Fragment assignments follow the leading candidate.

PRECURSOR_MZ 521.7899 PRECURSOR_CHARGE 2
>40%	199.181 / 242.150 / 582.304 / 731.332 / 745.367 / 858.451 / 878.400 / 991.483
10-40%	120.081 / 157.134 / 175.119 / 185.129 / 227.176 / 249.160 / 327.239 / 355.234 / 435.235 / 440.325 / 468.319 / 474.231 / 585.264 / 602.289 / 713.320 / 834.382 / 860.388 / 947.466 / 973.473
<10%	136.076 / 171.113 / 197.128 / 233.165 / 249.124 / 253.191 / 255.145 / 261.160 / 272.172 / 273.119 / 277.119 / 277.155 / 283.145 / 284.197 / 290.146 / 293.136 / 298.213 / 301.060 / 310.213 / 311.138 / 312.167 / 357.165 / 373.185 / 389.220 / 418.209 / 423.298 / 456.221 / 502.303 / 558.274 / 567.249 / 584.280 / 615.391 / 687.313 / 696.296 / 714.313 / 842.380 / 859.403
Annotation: 745.367: y5 | 858.451: y6 | 582.304: y4 | 157.134: a2 | 175.119: y1 | 185.129: b2 | 120.081: F immonium | 435.235: y3 | 255.145: y2-NH3 | 136.076: Y immonium | 272.172: y2 | 298.213: b3 | 373.185: y5^2 | 418.209: y3-NH3 | 283.145: y4-NH3^2
Leading candidate: AIIYFYPR (99%)
Mods: none; Elemental formula: C53H75N11O11; Monoisotopic mass: 1041.5648 Da; Precursor error: +0.5 ppm; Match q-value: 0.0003; Neutral mass: 1041.565 Da

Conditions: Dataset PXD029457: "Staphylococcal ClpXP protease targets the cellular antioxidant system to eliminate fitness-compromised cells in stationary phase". Origin (species): Staphylococcus aureus. The proteins underwent trypsin digestion. For these measurements the instrument was Orbitrap Fusion Lumos.